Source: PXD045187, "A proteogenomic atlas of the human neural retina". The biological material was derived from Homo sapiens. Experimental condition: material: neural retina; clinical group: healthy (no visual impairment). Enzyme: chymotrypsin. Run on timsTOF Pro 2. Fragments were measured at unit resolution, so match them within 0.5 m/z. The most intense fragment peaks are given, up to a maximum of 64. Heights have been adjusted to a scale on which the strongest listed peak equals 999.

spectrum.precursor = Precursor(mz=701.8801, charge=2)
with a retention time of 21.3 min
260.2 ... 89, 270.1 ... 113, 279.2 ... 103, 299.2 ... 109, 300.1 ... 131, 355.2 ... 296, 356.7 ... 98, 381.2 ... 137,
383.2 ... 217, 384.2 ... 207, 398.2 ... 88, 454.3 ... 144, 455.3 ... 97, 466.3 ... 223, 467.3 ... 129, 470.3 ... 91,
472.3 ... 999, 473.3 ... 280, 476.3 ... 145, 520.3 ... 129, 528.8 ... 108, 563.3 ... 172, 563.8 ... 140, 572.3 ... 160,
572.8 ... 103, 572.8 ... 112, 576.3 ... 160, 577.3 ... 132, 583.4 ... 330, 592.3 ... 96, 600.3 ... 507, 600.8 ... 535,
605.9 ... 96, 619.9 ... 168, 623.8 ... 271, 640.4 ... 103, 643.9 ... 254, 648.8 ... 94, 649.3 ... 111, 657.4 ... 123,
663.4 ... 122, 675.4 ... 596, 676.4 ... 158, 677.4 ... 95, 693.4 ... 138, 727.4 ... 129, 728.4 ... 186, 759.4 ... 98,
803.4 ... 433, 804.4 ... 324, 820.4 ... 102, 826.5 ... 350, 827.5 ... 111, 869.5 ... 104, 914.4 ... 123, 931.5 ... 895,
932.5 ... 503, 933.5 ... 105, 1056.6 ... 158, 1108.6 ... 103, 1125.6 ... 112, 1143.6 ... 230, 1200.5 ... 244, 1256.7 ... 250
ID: KVNQIGSVTESIQ, tentative, 50%; KVNQIGSVTESLQ, tentative, 50%
The sequence fits with Ile and with Leu.
Observed mass: 1401.746 Da
Assignments (best match): 803.4 y_8-NH3+; 826.5 b_8+; 583.4 b_5+; 1256.7 b_12+; 1143.6 b_11+; 1056.6 b_10+; 476.3 y_4+; 727.4 b_7+; 1125.6 b_11-H2O+; 827.5 b_8+ iso1; 640.4 b_6+; 820.4 y_8+; 470.3 b_4+; 260.2 y_2+